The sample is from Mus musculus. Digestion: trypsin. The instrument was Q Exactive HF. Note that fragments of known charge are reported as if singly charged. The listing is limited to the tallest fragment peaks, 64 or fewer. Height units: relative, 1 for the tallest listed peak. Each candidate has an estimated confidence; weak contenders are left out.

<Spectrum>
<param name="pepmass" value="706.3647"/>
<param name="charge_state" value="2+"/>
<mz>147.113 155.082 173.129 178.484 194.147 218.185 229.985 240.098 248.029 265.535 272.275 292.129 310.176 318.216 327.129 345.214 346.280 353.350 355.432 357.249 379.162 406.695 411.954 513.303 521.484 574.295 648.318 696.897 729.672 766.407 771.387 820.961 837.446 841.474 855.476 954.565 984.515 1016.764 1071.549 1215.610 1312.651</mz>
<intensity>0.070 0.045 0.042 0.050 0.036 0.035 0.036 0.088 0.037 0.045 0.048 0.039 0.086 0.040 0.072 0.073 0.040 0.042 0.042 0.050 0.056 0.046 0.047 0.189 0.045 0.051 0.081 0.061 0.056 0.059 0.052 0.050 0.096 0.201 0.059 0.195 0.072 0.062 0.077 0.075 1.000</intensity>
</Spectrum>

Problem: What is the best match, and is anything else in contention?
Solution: VPGSSFAAGSLQYK
Probability: 0.99

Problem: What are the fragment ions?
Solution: 1312.651 [y13], 837.446 [y8], 310.176 [y2], 648.318 [y13-NH3^2+], 1071.549 [y10], 1215.610 [y12], 984.515 [y9], 147.113 [y1], 766.407 [y7], 379.162 [int GSSF], 155.082 [int PG], 292.129 [int QY]

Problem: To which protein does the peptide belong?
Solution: E1A-binding protein p400 (Ep400, Q8CHI8), residues 1377 to 1390.

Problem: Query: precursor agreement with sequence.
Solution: That is an error of +0.4 ppm, since the calculated m/z is 706.3644.

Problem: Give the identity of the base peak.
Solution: At m/z 1312.651: y13, corresponding to the last 13 residues (PGSSFAAGSLQYK), charge 1+.

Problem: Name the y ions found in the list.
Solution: y1, y2, y7, y8, y9, y10, y12 and y13.